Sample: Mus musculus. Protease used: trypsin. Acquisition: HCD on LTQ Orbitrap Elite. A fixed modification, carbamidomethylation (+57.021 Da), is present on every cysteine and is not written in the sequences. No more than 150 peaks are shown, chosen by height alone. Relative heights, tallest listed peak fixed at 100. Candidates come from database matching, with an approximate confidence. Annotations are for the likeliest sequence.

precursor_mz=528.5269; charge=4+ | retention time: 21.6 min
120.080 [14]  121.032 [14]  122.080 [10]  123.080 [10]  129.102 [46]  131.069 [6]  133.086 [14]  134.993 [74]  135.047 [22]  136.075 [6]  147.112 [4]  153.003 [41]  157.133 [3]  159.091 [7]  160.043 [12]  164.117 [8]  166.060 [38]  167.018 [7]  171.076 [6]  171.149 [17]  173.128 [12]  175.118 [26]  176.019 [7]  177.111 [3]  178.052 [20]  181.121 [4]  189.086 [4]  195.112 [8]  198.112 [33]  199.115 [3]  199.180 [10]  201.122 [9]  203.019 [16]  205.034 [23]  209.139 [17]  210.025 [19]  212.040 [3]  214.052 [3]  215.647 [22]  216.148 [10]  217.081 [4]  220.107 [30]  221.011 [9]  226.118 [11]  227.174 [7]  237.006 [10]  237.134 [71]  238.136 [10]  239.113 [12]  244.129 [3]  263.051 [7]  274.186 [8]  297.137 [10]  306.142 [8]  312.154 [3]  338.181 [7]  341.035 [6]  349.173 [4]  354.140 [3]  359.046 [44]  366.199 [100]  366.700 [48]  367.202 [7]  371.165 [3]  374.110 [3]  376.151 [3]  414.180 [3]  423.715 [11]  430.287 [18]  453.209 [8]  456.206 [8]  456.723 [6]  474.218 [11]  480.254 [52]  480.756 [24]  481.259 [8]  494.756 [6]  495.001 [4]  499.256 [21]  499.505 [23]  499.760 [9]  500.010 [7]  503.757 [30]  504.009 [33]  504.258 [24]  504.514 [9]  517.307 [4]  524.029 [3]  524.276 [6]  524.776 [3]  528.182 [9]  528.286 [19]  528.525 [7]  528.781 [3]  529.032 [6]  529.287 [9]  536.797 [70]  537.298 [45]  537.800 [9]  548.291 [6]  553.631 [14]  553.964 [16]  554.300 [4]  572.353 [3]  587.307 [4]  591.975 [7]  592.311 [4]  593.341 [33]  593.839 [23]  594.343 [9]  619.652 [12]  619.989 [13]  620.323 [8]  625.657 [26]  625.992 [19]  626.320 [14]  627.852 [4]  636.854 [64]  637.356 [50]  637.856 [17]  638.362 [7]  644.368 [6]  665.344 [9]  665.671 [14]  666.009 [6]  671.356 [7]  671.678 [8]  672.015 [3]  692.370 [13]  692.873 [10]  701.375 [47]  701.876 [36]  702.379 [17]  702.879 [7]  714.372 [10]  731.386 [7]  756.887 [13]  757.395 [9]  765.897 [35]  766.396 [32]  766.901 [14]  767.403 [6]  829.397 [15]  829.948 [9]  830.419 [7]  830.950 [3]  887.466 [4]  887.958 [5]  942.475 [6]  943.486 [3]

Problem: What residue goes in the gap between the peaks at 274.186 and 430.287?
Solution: The gap is 156.101, which matches arginine (R), residue mass 156.101.

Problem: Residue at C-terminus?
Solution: The residue is arginine (R).

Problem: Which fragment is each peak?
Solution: 175.118 (y1 +R), 274.186 (y2 +V), 430.287 (y3 +R), 215.647 (y3^2), 731.386 (y5 +WD), 366.199 (y5^2), 423.715 (y6^2 +D), 480.254 (y7^2 +L), 536.797 (y8^2 +L), 593.341 (y9^2 +L), 636.854 (y10^2 +S), 701.375 (y11^2 +E), 765.897 (y12^2 +E), 829.948 (y13^2 +K), 553.631 (y13^3), 591.975 (y14^3 +D), 625.657 (y15^3 +T), 503.757 (y16^4 +H), 237.134 (b2 +VH), 338.181 (b3 +T), 453.209 (b4 +D), 714.372 (y5-17), 829.397 (y6-17), 942.475 (y7-17), 627.852 (y10-18^2), 692.370 (y11-18^2), 756.887 (y12-18^2), 209.139 (a2), 528.525 (prec^4), 173.128 (internal-SL-28), 189.086 (internal-TD-28), 199.180 (internal-LL-28), 201.122 (internal-SL), 217.081 (internal-TD), 227.174 (internal-LL), 239.113 (internal-HT), 244.129 (internal-DK), 354.140 (internal-HTD), 474.218 (internal-TDKE), 159.091 (imm(W)), 216.148 (y3^2 iso1), 238.136 (b2 iso1), 366.700 (y5^2 iso1), 367.202 (y5^2 iso2), 480.756 (y7^2 iso1), 481.259 (y7^2 iso2), 504.009 (y16^4 iso1), 504.258 (y16^4 iso2), 504.514 (y16^4 iso3), 528.781 (prec^4 iso1), 529.032 (prec^4 iso2), 529.287 (prec^4 iso3), 537.298 (y8^2 iso1), 537.800 (y8^2 iso2), 553.964 (y13^3 iso1), 554.300 (y13^3 iso2), 592.311 (y14^3 iso1), 593.839 (y9^2 iso1), 594.343 (y9^2 iso2), 625.992 (y15^3 iso1), 637.356 (y10^2 iso1), 637.856 (y10^2 iso2), 638.362 (y10^2 iso3), 692.873 (y11-18^2 iso1), 701.876 (y11^2 iso1), 702.379 (y11^2 iso2), 702.879 (y11^2 iso3), 757.395 (y12-18^2 iso1), 766.396 (y12^2 iso1), 766.901 (y12^2 iso2), 767.403 (y12^2 iso3), 943.486 (y7-17 iso1)

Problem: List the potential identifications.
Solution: VHTDKEESLLLDWDRVR, 99%